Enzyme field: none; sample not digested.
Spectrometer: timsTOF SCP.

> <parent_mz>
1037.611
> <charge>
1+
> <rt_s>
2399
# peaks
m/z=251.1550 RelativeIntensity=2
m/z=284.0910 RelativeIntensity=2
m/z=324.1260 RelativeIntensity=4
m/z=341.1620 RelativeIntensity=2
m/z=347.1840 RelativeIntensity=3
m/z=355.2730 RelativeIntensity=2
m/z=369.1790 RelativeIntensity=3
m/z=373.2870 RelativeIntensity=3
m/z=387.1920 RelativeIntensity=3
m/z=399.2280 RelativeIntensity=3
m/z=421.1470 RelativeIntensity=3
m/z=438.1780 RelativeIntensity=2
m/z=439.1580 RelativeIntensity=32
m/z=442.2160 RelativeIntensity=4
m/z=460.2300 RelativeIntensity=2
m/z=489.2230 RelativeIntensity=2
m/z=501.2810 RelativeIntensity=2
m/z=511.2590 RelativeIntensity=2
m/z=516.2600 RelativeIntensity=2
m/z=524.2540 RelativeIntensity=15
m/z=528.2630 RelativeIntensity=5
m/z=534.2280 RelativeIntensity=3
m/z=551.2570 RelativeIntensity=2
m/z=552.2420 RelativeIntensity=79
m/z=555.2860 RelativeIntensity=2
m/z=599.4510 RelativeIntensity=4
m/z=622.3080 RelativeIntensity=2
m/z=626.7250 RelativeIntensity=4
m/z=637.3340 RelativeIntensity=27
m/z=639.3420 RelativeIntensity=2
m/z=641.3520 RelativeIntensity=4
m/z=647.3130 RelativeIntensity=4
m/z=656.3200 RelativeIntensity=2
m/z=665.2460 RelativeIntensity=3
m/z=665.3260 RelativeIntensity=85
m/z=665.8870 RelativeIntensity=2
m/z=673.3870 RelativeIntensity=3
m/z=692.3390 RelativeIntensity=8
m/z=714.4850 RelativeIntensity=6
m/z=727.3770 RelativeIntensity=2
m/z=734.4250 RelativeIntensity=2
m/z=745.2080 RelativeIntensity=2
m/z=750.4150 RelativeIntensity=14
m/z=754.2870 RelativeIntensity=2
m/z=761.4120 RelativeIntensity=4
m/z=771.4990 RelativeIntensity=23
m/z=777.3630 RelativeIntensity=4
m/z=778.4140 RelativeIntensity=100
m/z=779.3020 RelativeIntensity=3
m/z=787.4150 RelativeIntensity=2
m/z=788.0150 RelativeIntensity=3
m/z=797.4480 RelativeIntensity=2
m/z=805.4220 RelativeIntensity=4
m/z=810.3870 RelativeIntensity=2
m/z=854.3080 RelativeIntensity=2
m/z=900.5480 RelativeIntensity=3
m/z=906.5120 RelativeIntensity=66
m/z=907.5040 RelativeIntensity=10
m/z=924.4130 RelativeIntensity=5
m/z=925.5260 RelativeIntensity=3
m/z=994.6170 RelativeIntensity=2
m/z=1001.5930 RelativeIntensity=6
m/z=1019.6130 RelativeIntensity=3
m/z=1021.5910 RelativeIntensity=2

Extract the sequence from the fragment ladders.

In neutral form, the 1+ precursor at m/z 1037.611 has a mass of 1036.604 Da.

y ions, from the C-terminus, starting at water plus a proton (19.018):
y? 373.2870: +354.2692 = an unassigned stretch
y? 599.4510: +226.1640 = maybe L/I + L/I
y? 714.4850: +115.0340 = D
y? 771.4990: +57.0140 = G
y? 900.5480: +129.0490 = E
Step from the final y ion to the whole peptide (MH+): 137.06 = H

b series, read from the N-terminus, beginning at a proton (1.007):
b? 324.1260: +323.1187 = perhaps H + W (order unknown)
b? 439.1580: +115.0320 = D
b? 552.2420: +113.0840 = L/I
b? 665.3260: +113.0840 = L/I
b? 778.4140: +113.0880 = L/I
b? 906.5120: +128.0980 = K
Whole peptide (MH+, less water) minus the last b ion: 113.09 = L/I

For the matched peptide, HEGDIILKI, the calculated mass is 1036.592 Da. The ladders do not distinguish L from I.

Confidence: very high
Labelled peaks:
* 324.1260 = b3
* 355.2730 = y3-H2O
* 373.2870 = y3
* 399.2280 = int. GDII
* 421.1470 = b4-H2O
* 439.1580 = b4
* 524.2540 = a5
* 534.2280 = b5-H2O
* 552.2420 = b5
* 599.4510 = y5
* 637.3340 = a6
* 647.3130 = b6-H2O
* 665.3260 = b6
* 714.4850 = y6
* 750.4150 = a7
* 771.4990 = y7
* 778.4140 = b7
* 900.5480 = y8
* 906.5120 = b8
* 907.5040 = b8 13C